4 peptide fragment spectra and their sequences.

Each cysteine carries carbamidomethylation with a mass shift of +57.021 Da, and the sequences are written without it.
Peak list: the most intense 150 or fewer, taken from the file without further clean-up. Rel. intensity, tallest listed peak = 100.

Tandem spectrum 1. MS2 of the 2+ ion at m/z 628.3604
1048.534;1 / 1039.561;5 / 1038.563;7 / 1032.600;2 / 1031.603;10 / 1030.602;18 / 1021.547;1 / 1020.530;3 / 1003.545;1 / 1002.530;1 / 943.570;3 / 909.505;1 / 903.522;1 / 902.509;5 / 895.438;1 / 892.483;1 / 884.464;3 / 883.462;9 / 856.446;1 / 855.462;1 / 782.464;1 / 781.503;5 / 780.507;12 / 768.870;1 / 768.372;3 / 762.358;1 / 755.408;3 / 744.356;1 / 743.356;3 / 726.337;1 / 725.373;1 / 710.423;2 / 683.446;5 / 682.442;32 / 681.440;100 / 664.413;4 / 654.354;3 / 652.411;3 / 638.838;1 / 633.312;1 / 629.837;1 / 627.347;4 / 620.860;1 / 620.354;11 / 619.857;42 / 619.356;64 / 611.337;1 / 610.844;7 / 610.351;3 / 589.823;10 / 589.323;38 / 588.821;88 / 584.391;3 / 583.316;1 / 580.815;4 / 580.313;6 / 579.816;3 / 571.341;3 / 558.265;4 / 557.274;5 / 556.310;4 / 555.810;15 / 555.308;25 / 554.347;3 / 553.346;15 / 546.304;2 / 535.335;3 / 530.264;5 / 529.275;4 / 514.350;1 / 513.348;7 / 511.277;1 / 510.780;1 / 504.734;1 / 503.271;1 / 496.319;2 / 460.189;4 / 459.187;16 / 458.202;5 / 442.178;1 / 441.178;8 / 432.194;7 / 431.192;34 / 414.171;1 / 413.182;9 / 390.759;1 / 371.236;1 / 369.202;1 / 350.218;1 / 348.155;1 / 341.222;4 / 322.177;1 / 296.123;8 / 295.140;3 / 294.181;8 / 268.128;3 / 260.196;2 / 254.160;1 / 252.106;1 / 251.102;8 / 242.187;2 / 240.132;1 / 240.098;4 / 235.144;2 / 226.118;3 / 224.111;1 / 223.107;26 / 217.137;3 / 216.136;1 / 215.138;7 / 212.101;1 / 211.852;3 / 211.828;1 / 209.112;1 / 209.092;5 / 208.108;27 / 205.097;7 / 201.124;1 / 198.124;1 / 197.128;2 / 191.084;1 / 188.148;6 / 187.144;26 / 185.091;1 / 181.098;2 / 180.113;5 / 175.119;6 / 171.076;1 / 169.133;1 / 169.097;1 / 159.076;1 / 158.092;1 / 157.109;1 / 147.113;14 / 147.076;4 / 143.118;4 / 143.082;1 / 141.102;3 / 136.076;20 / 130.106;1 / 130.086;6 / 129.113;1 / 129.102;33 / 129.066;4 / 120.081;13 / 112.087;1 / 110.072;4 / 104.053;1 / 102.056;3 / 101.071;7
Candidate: QPSYVPAPLRK [0.95]
Modified residues: none; Species: Mus musculus; Measured neutral mass: 1254.706 Da; Residues whose order the peaks leave open: Q1-P2, P8-R10
Interpreted peaks: 101.071 a1, 112.087 Imm-R-NH3, 129.102 y1-H2O, 129.113 Imm-R, 130.086 y1-NH3, 130.106 y1-H2O iso1, 136.076 Imm-Y, 141.102 internal PA-CO, 147.113 y1, 169.097 internal PA, 169.133 internal VP-CO, 185.091 internal PS, 197.128 internal VP, 198.124 a2, 208.108 b2-H2O, 209.092 b2-NH3, 209.112 b2-H2O iso1, 223.107 internal SY-CO, 224.111 internal SY-CO iso1, 226.118 b2, 251.102 internal SY, 252.106 internal SY iso1, 295.140 b3-H2O, 296.123 b3-NH3, 341.222 y6²⁺, 348.155 internal PSY, 390.759 y7²⁺, 458.202 b4-H2O, 459.187 b4-NH3, 460.189 b4-NH3 iso1, 496.319 y4-NH3, 513.348 y4, 514.350 y4 iso1, 535.335 internal PAPLR, 546.304 b10-H2O²⁺, 555.308 b10²⁺, 555.810 b10²⁺ iso1, 556.310 b10²⁺ iso2, 557.274 b5-H2O, 584.391 y5, 619.356 parent-H2O²⁺, 619.857 parent-H2O²⁺ iso1, 620.354 parent-H2O²⁺ iso2, 620.860 parent-H2O²⁺ iso3, 664.413 y6-NH3, 681.440 y6, 682.442 y6 iso1, 683.446 y6 iso2, 780.507 y7, 781.503 y7 iso1, 943.570 y8, 1030.602 y9, 1031.603 y9 iso1, 1032.600 y9 iso2

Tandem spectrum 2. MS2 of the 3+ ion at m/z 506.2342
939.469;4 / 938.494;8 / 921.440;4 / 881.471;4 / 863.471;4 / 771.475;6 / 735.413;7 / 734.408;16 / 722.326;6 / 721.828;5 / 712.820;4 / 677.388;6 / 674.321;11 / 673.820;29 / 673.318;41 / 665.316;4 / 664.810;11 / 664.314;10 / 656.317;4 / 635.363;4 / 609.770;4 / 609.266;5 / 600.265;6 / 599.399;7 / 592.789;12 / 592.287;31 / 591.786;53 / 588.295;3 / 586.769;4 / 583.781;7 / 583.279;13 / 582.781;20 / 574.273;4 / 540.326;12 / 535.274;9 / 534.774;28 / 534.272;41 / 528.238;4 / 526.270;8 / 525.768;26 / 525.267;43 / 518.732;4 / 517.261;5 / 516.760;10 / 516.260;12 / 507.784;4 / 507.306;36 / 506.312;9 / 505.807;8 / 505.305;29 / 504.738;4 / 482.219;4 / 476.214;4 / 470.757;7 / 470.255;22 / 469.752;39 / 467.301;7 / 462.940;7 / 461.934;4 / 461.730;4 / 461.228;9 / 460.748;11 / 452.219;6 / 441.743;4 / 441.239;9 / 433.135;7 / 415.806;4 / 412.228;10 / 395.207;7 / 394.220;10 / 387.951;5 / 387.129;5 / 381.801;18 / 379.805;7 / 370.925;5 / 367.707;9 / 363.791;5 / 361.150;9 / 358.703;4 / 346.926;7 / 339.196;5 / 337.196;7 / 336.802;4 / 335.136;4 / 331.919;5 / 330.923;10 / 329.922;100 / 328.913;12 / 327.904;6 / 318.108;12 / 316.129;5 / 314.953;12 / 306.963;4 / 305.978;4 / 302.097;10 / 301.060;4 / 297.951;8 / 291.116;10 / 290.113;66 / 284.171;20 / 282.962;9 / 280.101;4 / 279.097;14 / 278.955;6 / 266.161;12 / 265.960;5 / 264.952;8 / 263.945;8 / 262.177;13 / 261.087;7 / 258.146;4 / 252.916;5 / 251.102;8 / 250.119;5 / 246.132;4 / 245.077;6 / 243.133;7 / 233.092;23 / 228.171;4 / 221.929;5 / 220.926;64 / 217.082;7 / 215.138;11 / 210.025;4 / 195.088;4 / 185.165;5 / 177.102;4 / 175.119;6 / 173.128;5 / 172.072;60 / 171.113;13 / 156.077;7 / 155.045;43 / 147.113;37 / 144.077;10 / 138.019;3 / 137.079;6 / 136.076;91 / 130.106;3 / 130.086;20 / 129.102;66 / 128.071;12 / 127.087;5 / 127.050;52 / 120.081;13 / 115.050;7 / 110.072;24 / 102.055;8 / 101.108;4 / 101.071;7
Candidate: GNYDEGFGHKQHK [0.99]
Modified residues: none; Measured neutral mass: 1515.681 Da; Residues whose order the peaks leave open: G1-N2
Interpreted peaks: 101.071 Imm-Q, 101.108 Imm-K, 102.055 Imm-E, 110.072 Imm-H, 120.081 Imm-F, 129.102 y1-H2O, 130.086 y1-NH3, 130.106 y1-H2O iso1, 136.076 Imm-Y, 137.079 Imm-Y iso1, 144.077 a2, 147.113 y1, 155.045 b2-NH3, 172.072 b2, 195.088 internal GH, 217.082 internal DE-CO, 245.077 internal DE, 251.102 internal YD-CO, 266.161 y2-H2O, 279.097 internal YD, 280.101 internal YD iso1, 284.171 y2, 302.097 internal DEG, 318.108 b3-NH3, 335.136 b3, 339.196 y5²⁺, 367.707 y6²⁺, 394.220 y3-H2O, 395.207 y3-NH3, 412.228 y3, 433.135 b4-NH3, 441.239 y7²⁺, 441.743 y7²⁺ iso1, 469.752 y8²⁺, 470.255 y8²⁺ iso1, 470.757 y8²⁺ iso2, 525.267 y9-H2O²⁺, 525.768 y9-H2O²⁺ iso1, 526.270 y9-H2O²⁺ iso2, 534.272 y9²⁺, 534.774 y9²⁺ iso1, 535.274 y9²⁺ iso2, 540.326 y4, 582.781 y10-H2O²⁺, 583.279 y10-H2O²⁺ iso1, 583.781 y10-H2O²⁺ iso2, 591.786 y10²⁺, 592.287 y10²⁺ iso1, 592.789 y10²⁺ iso2, 664.314 y11-H2O²⁺, 664.810 y11-NH3²⁺, 665.316 y11-NH3²⁺ iso1, 673.318 y11²⁺, 673.820 y11²⁺ iso1, 674.321 y11²⁺ iso2, 677.388 y5, 721.828 y12-NH3²⁺, 722.326 y12-NH3²⁺ iso1, 734.408 y6, 735.413 y6 iso1, 881.471 y7, 938.494 y8

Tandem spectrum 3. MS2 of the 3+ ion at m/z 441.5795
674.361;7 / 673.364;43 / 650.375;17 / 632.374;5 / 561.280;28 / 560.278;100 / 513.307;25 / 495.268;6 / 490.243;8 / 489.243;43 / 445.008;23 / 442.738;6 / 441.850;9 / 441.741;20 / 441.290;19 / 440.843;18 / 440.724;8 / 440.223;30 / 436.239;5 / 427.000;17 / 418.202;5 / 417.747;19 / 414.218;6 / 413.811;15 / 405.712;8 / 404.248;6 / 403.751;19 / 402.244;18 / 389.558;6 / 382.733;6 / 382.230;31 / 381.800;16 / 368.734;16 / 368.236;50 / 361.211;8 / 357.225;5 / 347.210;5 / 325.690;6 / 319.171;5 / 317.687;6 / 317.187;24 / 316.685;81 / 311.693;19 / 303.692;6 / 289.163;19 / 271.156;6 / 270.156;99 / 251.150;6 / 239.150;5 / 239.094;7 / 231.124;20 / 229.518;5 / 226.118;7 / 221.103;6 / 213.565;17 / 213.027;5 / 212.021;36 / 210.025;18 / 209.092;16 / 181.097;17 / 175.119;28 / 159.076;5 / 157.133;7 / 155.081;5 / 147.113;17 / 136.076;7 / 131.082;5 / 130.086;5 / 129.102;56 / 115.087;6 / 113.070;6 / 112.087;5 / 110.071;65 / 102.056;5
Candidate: VREKHLAAENR [0.99]
Modified residues: none; Species: Mus musculus; Measured neutral mass: 1321.717 Da; Residues whose order the peaks leave open: V1-K4
Interpreted peaks: 102.056 Imm-E, 110.071 Imm-H, 112.087 Imm-R-NH3, 175.119 y1, 239.150 b2-NH3, 251.150 internal HL, 289.163 y2, 316.685 b5-H2O²⁺, 317.187 b5-H2O²⁺ iso1, 317.687 b5-H2O²⁺ iso2, 325.690 b5²⁺, 357.225 a3, 382.230 b6²⁺, 382.733 b6²⁺ iso1, 405.712 y7²⁺, 417.747 b7²⁺, 418.202 y3, 489.243 y4, 490.243 y4 iso1, 513.307 b4, 560.278 y5, 561.280 y5 iso1, 632.374 b5-H2O, 650.375 b5, 673.364 y6

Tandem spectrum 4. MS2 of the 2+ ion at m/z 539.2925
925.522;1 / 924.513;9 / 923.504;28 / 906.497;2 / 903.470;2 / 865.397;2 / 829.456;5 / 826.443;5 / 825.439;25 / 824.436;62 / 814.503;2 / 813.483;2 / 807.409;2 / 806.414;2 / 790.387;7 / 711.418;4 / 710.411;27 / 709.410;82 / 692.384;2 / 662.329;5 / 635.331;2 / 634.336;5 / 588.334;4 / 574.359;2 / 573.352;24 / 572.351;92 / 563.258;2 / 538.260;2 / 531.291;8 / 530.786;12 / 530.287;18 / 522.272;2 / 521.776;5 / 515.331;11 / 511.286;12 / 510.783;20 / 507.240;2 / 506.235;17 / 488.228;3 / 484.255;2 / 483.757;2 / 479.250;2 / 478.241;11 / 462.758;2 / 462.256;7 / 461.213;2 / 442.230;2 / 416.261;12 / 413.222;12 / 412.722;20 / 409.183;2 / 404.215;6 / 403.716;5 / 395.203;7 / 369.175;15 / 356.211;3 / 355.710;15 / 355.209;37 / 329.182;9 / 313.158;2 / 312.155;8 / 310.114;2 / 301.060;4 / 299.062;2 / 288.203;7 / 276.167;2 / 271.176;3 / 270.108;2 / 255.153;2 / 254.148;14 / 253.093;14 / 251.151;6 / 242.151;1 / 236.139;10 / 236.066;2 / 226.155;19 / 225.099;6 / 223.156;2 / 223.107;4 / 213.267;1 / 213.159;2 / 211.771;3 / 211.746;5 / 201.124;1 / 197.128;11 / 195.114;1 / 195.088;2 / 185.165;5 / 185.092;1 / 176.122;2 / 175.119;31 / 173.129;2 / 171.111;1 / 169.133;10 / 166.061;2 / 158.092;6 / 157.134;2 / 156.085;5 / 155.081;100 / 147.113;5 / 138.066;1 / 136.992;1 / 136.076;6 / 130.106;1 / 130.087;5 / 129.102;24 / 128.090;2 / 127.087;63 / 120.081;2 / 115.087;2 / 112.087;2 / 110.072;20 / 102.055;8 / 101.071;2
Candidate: GPVDHGVQIR [0.99]
Modified residues: none; Species: Mus musculus; Measured neutral mass: 1076.570 Da; Residues whose order the peaks leave open: none
Interpreted peaks: 101.071 Imm-Q, 110.072 Imm-H, 112.087 Imm-R-NH3, 127.087 a2, 128.090 a2 iso1, 155.081 b2, 156.085 b2 iso1, 158.092 y1-NH3, 169.133 internal PV-CO, 175.119 y1, 176.122 y1 iso1, 195.088 internal HG, 197.128 internal PV, 225.099 internal DH-CO, 226.155 a3, 236.139 b3-H2O, 242.151 internal QI, 253.093 internal DH, 254.148 b3, 255.153 b3 iso1, 271.176 y2-NH3, 288.203 y2, 310.114 internal DHG, 312.155 internal PVD, 313.158 internal PVD iso1, 355.209 y6²⁺, 355.710 y6²⁺ iso1, 356.211 y6²⁺ iso2, 369.175 b4, 403.716 y7-H2O²⁺, 409.183 internal VDHG, 412.722 y7²⁺, 413.222 y7²⁺ iso1, 416.261 y3, 462.256 y8²⁺, 462.758 y8²⁺ iso1, 478.241 a5, 488.228 b5-H2O, 506.235 b5, 507.240 b5 iso1, 510.783 y9²⁺, 511.286 y9²⁺ iso1, 515.331 y4, 530.287 parent-H2O²⁺, 530.786 parent-H2O²⁺ iso1, 531.291 parent-H2O²⁺ iso2, 563.258 b6, 572.351 y5, 573.352 y5 iso1, 574.359 y5 iso2, 662.329 b7, 692.384 y6-NH3, 709.410 y6, 710.411 y6 iso1, 711.418 y6 iso2, 790.387 b8, 807.409 y7-NH3, 824.436 y7, 825.439 y7 iso1, 826.443 y7 iso2, 903.470 b9, 923.504 y8, 924.513 y8 iso1, 925.522 y8 iso2

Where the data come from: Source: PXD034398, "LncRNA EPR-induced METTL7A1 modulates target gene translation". Sample source (organism): Mus musculus. The study examines how the lncRNA EPR induces Mettl7a1 in mouse mammary gland cells and what METTL7A1 does in the cytoplasm. Mass spectrometry identified proteins co-purifying with FLAG-tagged METTL7A1 in NMuMG cells compared with mock cells, pointing to translation initiation factors and RNA-binding proteins. Protein cleavage by trypsin. Spectrometer: Q Exactive.